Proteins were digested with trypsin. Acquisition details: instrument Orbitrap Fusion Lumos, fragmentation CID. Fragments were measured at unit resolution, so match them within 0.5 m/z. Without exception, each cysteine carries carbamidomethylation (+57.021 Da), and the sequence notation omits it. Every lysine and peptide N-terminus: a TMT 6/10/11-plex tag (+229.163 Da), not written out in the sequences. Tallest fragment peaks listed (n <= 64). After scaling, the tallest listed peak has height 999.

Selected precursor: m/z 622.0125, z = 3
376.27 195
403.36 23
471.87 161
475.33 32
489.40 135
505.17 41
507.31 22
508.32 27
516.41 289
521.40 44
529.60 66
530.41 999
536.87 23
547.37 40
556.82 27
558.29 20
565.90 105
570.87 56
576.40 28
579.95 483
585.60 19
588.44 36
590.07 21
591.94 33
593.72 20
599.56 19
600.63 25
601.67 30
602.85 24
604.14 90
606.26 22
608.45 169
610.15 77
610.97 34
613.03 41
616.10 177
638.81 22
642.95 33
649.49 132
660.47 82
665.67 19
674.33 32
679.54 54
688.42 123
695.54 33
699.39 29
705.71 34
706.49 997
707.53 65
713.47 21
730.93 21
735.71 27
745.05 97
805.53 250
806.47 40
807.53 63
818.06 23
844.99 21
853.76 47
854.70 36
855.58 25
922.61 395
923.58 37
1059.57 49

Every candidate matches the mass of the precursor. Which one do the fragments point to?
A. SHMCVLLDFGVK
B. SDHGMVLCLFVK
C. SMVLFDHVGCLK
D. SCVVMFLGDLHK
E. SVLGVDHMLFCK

Candidate C. The b and y ions that match come to 8 for A, 6 for B, 19 for C, 5 for D and 4 for E.

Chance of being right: 99%
Assignments: y_1 376.27, y_6^2 471.87, y_2 489.40, b_7^2 530.41, b_3 547.37, b_8^2 579.95, b_9^2 608.45, precursor-H2O^3 616.10, y_3 649.49, b_4 660.47, b_10^2 or y_4-H2O 688.42, y_4 706.49, y_4+i 707.53, b_11^2 745.05, y_5 805.53, y_5+i 806.47, b_5 807.53, b_6 922.61, b_6+i 923.58, b_7 1059.57